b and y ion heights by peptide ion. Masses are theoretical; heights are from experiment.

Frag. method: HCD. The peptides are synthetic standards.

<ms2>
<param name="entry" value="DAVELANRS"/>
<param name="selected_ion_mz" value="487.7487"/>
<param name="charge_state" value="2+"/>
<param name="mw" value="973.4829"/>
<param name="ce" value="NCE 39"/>
<mz>106.05 187.07 262.15 280.66 286.14 376.19 415.18 447.23 560.32 689.36 788.43 869.45</mz>
<intensity>1.1 58.0 4.4 0.6 17.2 14.9 4.4 56.5 82.8 100.0 20.5 2.1</intensity>
<annotation>"y1" "b2" "y2" "y5^2" "b3" "y3" "b4" "y4" "y5" "y6" "y7" "b8"</annotation>
</ms2>

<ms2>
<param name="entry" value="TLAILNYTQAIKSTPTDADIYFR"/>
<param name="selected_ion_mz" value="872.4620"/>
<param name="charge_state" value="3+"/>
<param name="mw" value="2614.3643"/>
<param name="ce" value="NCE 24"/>
<mz>175.12 215.14 286.18 399.26 512.34 549.27 598.33 707.35 713.36 763.90 784.40 789.45 799.41 863.44 899.43 913.97 995.50 1052.52 1089.59 1097.53 1109.06 1165.60 1198.57 1201.12 1285.61 1413.70 1518.85</mz>
<intensity>4.6 73.2 100.0 44.1 15.5 35.0 7.0 30.2 3.1 5.5 9.4 3.5 8.5 16.4 6.3 33.3 29.4 83.5 7.1 73.5 92.5 34.6 6.1 80.2 13.2 6.2 5.4</intensity>
<annotation>"y1" "b2" "b3" "b4" "b5" "y9^2" "y4" "y12^2" "y5" "y13^2" "y6" "b7" "y14^2" "y15^2" "y7" "y16^2" "y17^2" "y18^2" "b10" "y9" "y19^2" "y20^2" "y10" "y21^2" "y11" "y12" "b14"</annotation>
</ms2>

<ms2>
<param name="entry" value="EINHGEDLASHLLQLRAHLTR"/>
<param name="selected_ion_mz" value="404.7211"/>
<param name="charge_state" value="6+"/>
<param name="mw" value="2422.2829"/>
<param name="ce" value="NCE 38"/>
<mz>175.12 276.17 377.23 389.25 433.77 453.28 482.29 497.80 505.97 526.31 554.34 597.35 610.88 679.41 722.93</mz>
<intensity>34.5 29.8 4.4 15.1 11.8 20.4 5.7 29.9 5.1 8.0 86.4 14.5 100.0 17.3 10.0</intensity>
<annotation>"y1" "y2" "y6^2" "y3" "y7^2" "y11^3" "y12^3" "y8^2" "y13^3" "y4" "y9^2" "y5" "y10^2" "y11^2" "y12^2"</annotation>
</ms2>

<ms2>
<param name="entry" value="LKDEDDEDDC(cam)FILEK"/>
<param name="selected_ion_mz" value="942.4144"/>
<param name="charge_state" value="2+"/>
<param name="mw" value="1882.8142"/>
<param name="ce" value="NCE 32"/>
<mz>147.11 242.19 276.16 357.21 389.24 486.26 502.32 649.39 809.42 845.35 885.87 924.45 960.38 1039.48 1075.41 1168.52 1235.44 1283.55 1398.57 1495.59 1642.64</mz>
<intensity>67.0 64.4 68.4 41.5 100.0 8.8 49.9 14.1 32.9 6.2 40.3 45.4 9.0 28.0 24.2 17.1 21.6 22.9 8.7 17.3 32.4</intensity>
<annotation>"y1" "b2" "y2" "b3" "y3" "b4" "y4" "y5" "y6" "b7" "y14^2" "y7" "b8" "y8" "b9" "y9" "b10" "y10" "y11" "b12" "y13"</annotation>
</ms2>

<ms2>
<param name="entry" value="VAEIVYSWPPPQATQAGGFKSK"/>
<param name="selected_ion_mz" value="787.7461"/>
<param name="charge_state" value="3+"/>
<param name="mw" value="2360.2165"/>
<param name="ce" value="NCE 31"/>
<mz>147.11 171.11 234.14 300.16 362.24 413.24 509.31 512.31 566.33 610.33 623.35 658.85 675.37 694.39 707.38 762.40 800.42 822.45 923.49 925.47 975.00 994.53 1031.54 1219.64 1316.70 1413.75</mz>
<intensity>3.0 20.4 4.4 31.7 1.8 16.0 1.2 4.4 1.2 14.0 3.5 40.8 1.8 4.5 100.0 1.3 9.2 1.4 2.9 4.0 1.2 2.8 0.9 12.1 17.2 15.1</intensity>
<annotation>"y1" "b2" "y2" "b3" "y3" "b4" "y4" "b5" "y5" "y12^2" "y6" "y13^2" "b6" "y7" "y14^2" "b7" "y15^2" "y8" "y9" "y17^2" "y18^2" "y10" "y19^2" "y12" "y13" "y14"</annotation>
</ms2>

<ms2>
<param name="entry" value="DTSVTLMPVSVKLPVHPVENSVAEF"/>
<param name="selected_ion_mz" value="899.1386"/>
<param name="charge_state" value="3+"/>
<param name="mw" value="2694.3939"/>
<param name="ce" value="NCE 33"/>
<mz>166.09 217.08 295.13 304.11 366.17 403.18 504.23 617.31 748.35 852.97 901.50 951.03 974.53 991.47 1015.55 1040.05 1072.57 1096.59 1116.09 1128.53 1147.12 1165.62 1201.14 1265.66 1324.65</mz>
<intensity>100.0 34.7 13.4 15.6 7.5 10.5 20.8 18.2 6.6 1.3 1.8 4.2 9.4 5.3 1.6 4.0 2.9 1.2 4.7 2.5 5.1 1.3 1.5 1.2 1.8</intensity>
<annotation>"y1" "b2" "y2" "b3" "y3" "b4" "b5" "b6" "b7" "b16^2" "b17^2" "b18^2" "y18^2" "y9" "b19^2" "y19^2" "b20^2" "y20^2" "b21^2" "y10" "y21^2" "b22^2" "b23^2" "b24^2" "y12"</annotation>
</ms2>

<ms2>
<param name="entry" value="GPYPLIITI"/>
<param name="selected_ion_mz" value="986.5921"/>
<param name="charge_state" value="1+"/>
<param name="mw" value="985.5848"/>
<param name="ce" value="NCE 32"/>
<mz>155.08 233.15 318.14 415.20 528.28 641.37 669.45 754.45 855.50</mz>
<intensity>48.1 19.2 55.9 41.1 91.9 100.0 31.2 27.4 7.9</intensity>
<annotation>"b2" "y2" "b3" "b4" "b5" "b6" "y6" "b7" "b8"</annotation>
</ms2>

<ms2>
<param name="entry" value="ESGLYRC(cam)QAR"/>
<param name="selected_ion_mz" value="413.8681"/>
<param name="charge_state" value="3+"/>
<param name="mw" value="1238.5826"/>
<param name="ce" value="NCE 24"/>
<mz>175.12 217.08 246.16 267.63 274.10 345.68 374.21 387.19 427.21 483.75 512.26 533.24 534.25 555.78</mz>
<intensity>1.4 0.6 1.9 0.2 0.2 16.5 1.2 0.1 100.0 10.9 43.1 0.1 3.1 11.3</intensity>
<annotation>"y1" "b2" "y2" "y4^2" "b3" "y5^2" "y3" "b4" "y6^2" "y7^2" "y8^2" "b9^2" "y4" "y9^2"</annotation>
</ms2>

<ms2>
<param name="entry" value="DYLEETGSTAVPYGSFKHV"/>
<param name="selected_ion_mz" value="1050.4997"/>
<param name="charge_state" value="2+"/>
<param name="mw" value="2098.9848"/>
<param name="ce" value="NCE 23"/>
<mz>255.15 279.10 383.24 392.18 521.22 530.31 617.34 650.27 674.36 725.87 751.31 790.39 808.34 837.43 854.91 895.37 911.45 934.48 991.96 992.99 996.42 1033.55 1067.45 1104.58 1166.52 1205.63 1349.68 1450.73</mz>
<intensity>6.7 7.3 2.0 6.9 7.5 1.9 1.2 7.2 6.1 4.3 5.2 5.9 3.3 2.1 7.7 4.2 9.3 100.0 8.8 7.1 2.4 12.2 7.7 6.9 16.3 7.0 7.8 4.6</intensity>
<annotation>"y2" "b2" "y3" "b3" "b4" "y4" "y5" "b5" "y6" "y14^2" "b6" "y15^2" "b7" "y7" "y16^2" "b8" "y17^2" "y8" "b18^2" "y18^2" "b9" "y9" "b10" "y10" "b11" "y11" "y13" "y14"</annotation>
</ms2>